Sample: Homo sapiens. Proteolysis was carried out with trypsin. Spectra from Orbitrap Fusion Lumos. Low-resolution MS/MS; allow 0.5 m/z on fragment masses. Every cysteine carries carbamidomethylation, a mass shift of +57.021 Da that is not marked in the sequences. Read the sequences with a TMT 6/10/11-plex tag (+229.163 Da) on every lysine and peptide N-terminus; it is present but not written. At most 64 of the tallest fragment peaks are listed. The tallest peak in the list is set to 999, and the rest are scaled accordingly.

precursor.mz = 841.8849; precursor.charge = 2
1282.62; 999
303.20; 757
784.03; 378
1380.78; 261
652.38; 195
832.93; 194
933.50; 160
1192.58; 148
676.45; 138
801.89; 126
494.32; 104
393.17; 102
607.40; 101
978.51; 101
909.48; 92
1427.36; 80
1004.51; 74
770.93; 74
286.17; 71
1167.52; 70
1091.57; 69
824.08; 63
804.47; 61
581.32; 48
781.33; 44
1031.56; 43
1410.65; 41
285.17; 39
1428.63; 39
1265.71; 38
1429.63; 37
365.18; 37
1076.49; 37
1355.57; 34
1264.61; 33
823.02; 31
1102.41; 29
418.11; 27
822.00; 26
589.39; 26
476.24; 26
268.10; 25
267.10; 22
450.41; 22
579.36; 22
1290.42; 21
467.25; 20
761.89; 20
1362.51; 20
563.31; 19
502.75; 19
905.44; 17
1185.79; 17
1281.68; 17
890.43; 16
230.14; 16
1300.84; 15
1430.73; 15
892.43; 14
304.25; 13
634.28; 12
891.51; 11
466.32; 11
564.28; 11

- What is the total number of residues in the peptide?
  Peptide length = 11 residues.

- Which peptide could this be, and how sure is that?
  1. YTIS(ph)QEAYDQR - high, 99%

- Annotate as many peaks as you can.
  {"b_9-H3PO4": 1282.62, "y_2": 303.20, "b_9": 1380.78, "y_5": 652.38, "precursor-H2O++": 832.93, "b_6-H3PO4": 933.50, "y_10-H3PO4": 1192.58, "b_4-H3PO4": 676.45, "b_2": 494.32, "b_1": 393.17, "b_3": 607.40, "y_8-H3PO4": 978.51, "y_7": 909.48, "b_7-H3PO4": 1004.51, "y_2-NH3": 286.17, "b_8-H3PO4": 1167.52, "y_9-H3PO4": 1091.57, "b_5-H3PO4": 804.47, "y_4": 581.32, "y_6": 781.33, "b_6": 1031.56, "b_10-H3PO4": 1410.65, "y_2-H2O": 285.17, "b_8": 1265.71, "a_1": 365.18, "y_8": 1076.49, "b_7": 1102.41, "y_3": 418.11, "b_3-H2O": 589.39, "b_2-H2O": 476.24, "a_3": 579.36, "y_4-H2O": 563.31, "a_2": 466.32}